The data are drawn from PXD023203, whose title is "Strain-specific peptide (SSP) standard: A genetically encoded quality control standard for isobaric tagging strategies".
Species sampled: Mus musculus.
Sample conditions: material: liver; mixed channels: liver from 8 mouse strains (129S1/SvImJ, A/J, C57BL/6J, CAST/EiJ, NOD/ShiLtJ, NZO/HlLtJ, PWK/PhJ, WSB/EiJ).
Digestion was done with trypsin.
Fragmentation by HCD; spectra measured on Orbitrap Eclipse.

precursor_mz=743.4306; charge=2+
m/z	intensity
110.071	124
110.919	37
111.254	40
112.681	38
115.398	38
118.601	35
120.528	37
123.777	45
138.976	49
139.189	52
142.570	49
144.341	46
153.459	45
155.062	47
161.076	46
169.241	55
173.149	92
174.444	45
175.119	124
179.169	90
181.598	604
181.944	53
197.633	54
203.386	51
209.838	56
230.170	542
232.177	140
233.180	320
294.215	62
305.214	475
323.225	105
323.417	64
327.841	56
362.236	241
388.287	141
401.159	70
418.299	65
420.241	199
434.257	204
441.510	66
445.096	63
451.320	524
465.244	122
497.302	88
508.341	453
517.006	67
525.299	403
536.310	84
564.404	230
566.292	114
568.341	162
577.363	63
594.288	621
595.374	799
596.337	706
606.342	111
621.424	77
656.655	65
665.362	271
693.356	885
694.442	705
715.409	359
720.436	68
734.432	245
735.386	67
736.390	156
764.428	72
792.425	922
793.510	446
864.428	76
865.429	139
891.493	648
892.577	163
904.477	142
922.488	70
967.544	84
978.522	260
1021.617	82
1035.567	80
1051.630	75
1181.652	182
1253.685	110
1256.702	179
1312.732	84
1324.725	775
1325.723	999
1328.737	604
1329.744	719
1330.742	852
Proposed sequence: (tmtpro)-GCEVVVSGK(tmtpro) - almost certain
Modified residues: a TMTpro tag on the N-terminus and a TMTpro tag on K9
Calculated mass: 1484.8518 Da
Precursor error: -3.5 ppm
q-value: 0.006
Source protein: Small ribosomal subunit protein uS3 (Rps3, P62908)
Precursor neutral mass: 1484.847 Da
Order taken from the database: none
Marked peaks:
305.214,intact tag
362.236,b1
451.320,y1
465.244,b2
508.341,y2
566.292,a3
577.363,y3-18
594.288,b3
595.374,y3
665.362,a4
693.356,b4
694.442,y4
734.432,prec-18^2
764.428,a5
792.425,b5
793.510,y5
891.493,b6
892.577,y6
978.522,b7
1021.617,y7